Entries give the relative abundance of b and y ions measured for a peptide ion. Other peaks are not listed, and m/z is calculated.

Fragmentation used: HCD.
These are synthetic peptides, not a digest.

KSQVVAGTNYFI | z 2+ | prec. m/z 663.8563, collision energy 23
132.1019(12%) <y1>
279.1703(100%) <y2>
344.1928(2%) <b3>
442.2336(6%) <y3>
443.2613(25%) <b4>
524.7747(84%) <b10 2+>
542.3297(35%) <b5>
556.2766(3%) <y4>
598.3090(24%) <b11 2+>
613.3668(20%) <b6>
657.3243(1%) <y5>
670.3882(4%) <b7>
714.3457(4%) <y6>
771.4359(8%) <b8>
785.3828(13%) <y7>
884.4512(4%) <y8>
885.4789(41%) <b9>
1048.5422(93%) <b10>
1195.6106(10%) <b11>

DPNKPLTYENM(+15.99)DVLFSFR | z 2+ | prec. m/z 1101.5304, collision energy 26
327.1299(6%) <b3>
409.2194(6%) <y3>
455.2249(18%) <b4>
669.3719(3%) <y5>
768.4403(6%) <y6>
874.4216(6%) <y14 2+>
929.4727(3%) <b8>
938.4691(15%) <y15 2+>
995.4906(15%) <y16 2+>
1044.0170(100%) <y17 2+>
1273.5881(3%) <y10>

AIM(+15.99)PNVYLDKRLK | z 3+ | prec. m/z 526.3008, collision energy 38
147.1128(6%) <y1>
185.1284(100%) <b2>
260.1969(5%) <y2>
272.7001(8%) <y4 2+>
330.2136(4%) <y5 2+>
332.1638(16%) <b3>
386.7556(7%) <y6 2+>
416.2980(29%) <y3>
429.2166(2%) <b4>
468.2873(16%) <y7 2+>
517.8215(10%) <y8 2+>
543.2595(4%) <b5>
544.3929(94%) <y4>
574.8430(21%) <y9 2+>
623.3693(80%) <y10 2+>
659.4199(30%) <y5>
696.8870(14%) <y11 2+>
772.5040(35%) <y6>
935.5673(62%) <y7>
1034.6357(27%) <y8>
1148.6786(18%) <y9>
1245.7313(6%) <y10>

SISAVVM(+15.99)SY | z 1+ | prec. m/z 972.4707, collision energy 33
182.0812(6%) <y1>
201.1234(84%) <b2>
269.1132(14%) <y2>
288.1554(31%) <b3>
359.1925(100%) <b4>
416.1486(78%) <y3>
458.2609(84%) <b5>
515.2170(39%) <y4>
557.3293(22%) <b6>
614.2854(4%) <y5>
704.3647(8%) <b7>

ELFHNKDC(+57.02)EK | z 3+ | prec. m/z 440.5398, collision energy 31
147.1128(25%) <y1>
243.1339(3%) <b2>
276.1554(7%) <y2>
340.1576(8%) <y5 2+>
397.1791(25%) <y6 2+>
436.1860(33%) <y3>
465.7085(100%) <y7 2+>
522.7320(2%) <b8 2+>
539.2427(68%) <y8 2+>
551.2130(38%) <y4>
587.2533(19%) <b9 2+>
595.7848(6%) <y9 2+>
679.3079(20%) <y5>
793.3509(48%) <y6>

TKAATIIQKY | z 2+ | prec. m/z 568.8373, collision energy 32
182.0812(82%) <y1>
230.1499(59%) <b2>
301.1870(24%) <b3>
310.1761(62%) <y2>
372.2242(16%) <b4>
438.2347(22%) <y3>
473.2718(9%) <b5>
518.3135(22%) <y9 2+>
551.3188(26%) <y4>
586.3559(30%) <b6>
664.4028(14%) <y5>
699.4399(25%) <b7>
765.4505(19%) <y6>
827.4985(21%) <b8>
836.4876(36%) <y7>
907.5247(100%) <y8>

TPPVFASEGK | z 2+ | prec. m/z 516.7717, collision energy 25
199.1077(36%) <b2>
204.1343(5%) <y2>
296.1605(2%) <b3>
395.2289(3%) <b4>
417.7214(39%) <y8 2+>
420.2089(2%) <y4>
466.2478(64%) <y9 2+>
491.2460(4%) <y5>
638.3144(13%) <y6>
737.3828(7%) <y7>
829.4091(2%) <b8>
834.4356(100%) <y8>
931.4883(1%) <y9>

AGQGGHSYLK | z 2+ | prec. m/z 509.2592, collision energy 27
129.0659(17%) <b2>
147.1128(41%) <y1>
257.1244(15%) <b3>
260.1969(16%) <y2>
381.2007(7%) <y7 2+>
445.2299(26%) <y8 2+>
473.7407(63%) <y9 2+>
508.2263(10%) <b6>
510.2922(13%) <y4>
595.2583(5%) <b7>
647.3511(9%) <y5>
704.3726(13%) <y6>
758.3217(12%) <b8>
761.3940(100%) <y7>
871.4057(35%) <b9>
889.4526(9%) <y8>
946.4741(6%) <y9>

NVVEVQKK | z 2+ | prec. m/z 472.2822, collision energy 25
147.1128(3%) <y1>
214.1186(44%) <b2>
275.2078(3%) <y2>
313.1870(9%) <b3>
365.7265(12%) <y6 2+>
403.2664(2%) <y3>
415.2607(10%) <y7 2+>
442.2296(3%) <b4>
502.3347(7%) <y4>
541.2980(1%) <b5>
631.3774(26%) <y5>
730.4457(100%) <y6>
829.5142(1%) <y7>

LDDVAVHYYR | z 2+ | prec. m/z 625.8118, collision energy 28
175.1190(9%) <y1>
229.1183(15%) <b2>
338.1823(11%) <y2>
344.1452(61%) <b3>
369.1901(7%) <y5 2+>
404.7086(19%) <y6 2+>
443.2137(12%) <b4>
454.2429(29%) <y7 2+>
501.2456(32%) <y3>
511.7563(50%) <y8 2+>
514.2507(22%) <b5>
569.2698(34%) <y9 2+>
613.3192(8%) <b6>
638.3045(100%) <y4>
737.3729(59%) <y5>
750.3781(10%) <b7>
808.4100(96%) <y6>
907.4785(11%) <y7>
913.4414(5%) <b8>
1022.5054(22%) <y8>
1076.5048(4%) <b9>
1137.5323(11%) <y9>

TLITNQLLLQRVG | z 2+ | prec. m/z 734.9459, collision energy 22
215.1390(69%) <b2>
328.2231(18%) <b3>
331.2088(50%) <y3>
429.2708(17%) <b4>
459.2674(47%) <y4>
572.3515(68%) <y5>
627.8801(45%) <y11 2+>
647.8957(100%) <b11 2+>
685.4355(50%) <y6>
697.4299(59%) <b12 2+>
784.4564(25%) <b7>
897.5404(27%) <b8>
926.5782(15%) <y8>
1010.6245(14%) <b9>
1040.6211(24%) <y9>
1138.6830(16%) <b10>
1141.6688(49%) <y10>
1254.7528(16%) <y11>

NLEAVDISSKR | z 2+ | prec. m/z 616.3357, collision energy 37
175.1190(31%) <y1>
228.1343(73%) <b2>
295.6847(2%) <y5 2+>
303.2139(5%) <y2>
353.1981(4%) <y6 2+>
357.1768(44%) <b3>
390.2459(6%) <y3>
402.7323(4%) <y7 2+>
428.2140(14%) <b4>
438.2509(5%) <y8 2+>
477.2780(29%) <y4>
502.7722(3%) <y9 2+>
559.3142(3%) <y10 2+>
590.3621(72%) <y5>
705.3890(78%) <y6>
804.4574(54%) <y7>
875.4945(97%) <y8>
1004.5371(100%) <y9>
1117.6212(2%) <y10>

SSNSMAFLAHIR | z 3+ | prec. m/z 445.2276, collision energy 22
175.0713(31%) <b2>
175.1190(4%) <y1>
213.1346(1%) <y3 2+>
288.2030(4%) <y2>
289.1143(3%) <b3>
305.1952(3%) <y5 2+>
376.1463(3%) <b4>
378.7294(7%) <y6 2+>
414.2480(21%) <y7 2+>
425.2619(10%) <y3>
479.7682(24%) <y8 2+>
496.2990(23%) <y4>
523.2842(48%) <y9 2+>
580.3057(100%) <y10 2+>
609.3831(15%) <y5>
623.8217(27%) <y11 2+>
756.4515(17%) <y6>
827.4886(15%) <y7>
958.5291(3%) <y8>

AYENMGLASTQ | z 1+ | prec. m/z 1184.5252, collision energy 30
147.0764(67%) <y1>
235.1077(47%) <b2>
248.1241(100%) <y2>
335.1561(22%) <y3>
364.1503(27%) <b3>
406.1932(31%) <y4>
478.1932(72%) <b4>
519.2773(23%) <y5>
576.2988(38%) <y6>
609.2337(65%) <b5>
666.2552(51%) <b6>
779.3392(75%) <b7>
850.3763(40%) <b8>
937.4084(19%) <b9>